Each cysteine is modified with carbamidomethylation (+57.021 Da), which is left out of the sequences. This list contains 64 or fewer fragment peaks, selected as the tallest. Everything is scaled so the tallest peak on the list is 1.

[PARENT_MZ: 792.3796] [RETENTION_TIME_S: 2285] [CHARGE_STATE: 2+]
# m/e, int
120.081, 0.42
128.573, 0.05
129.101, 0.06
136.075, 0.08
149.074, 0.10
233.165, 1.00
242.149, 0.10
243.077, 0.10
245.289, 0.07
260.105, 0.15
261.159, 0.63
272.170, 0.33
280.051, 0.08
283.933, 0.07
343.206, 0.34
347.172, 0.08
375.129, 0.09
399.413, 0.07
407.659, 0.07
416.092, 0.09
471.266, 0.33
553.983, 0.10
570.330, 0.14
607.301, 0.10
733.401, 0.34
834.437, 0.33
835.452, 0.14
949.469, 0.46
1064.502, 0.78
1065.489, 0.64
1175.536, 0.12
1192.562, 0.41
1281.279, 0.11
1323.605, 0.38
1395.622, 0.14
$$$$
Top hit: FIMQDDTYVQAPR - almost certain, 99%
Share of listed intensity explained: 74% | Bond coverage: 10 of 12 | Residues whose order the peaks leave open: F1-I2, P12-R13
Ion assignments:
| m/z | ion |
|---|---|
| 233.17 | a(2) |
| 1064.50 | y(9) |
| 261.16 | b(2) |
| 949.47 | y(8) |
| 120.08 | F immonium |
| 1192.56 | y(10) |
| 1323.61 | y(11) |
| 343.21 | y(3) |
| 733.40 | y(6) |
| 272.17 | y(2) |
| 471.27 | y(4) |
| 834.44 | y(7) |
| 260.11 | int. MQ |
| 570.33 | y(5) |
| 1175.54 | y(10)-17 |
| 375.13 | int. MQD |
| 136.08 | Y immonium |

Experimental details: The sample is from Homo sapiens. The peptide ions were fragmented by HCD.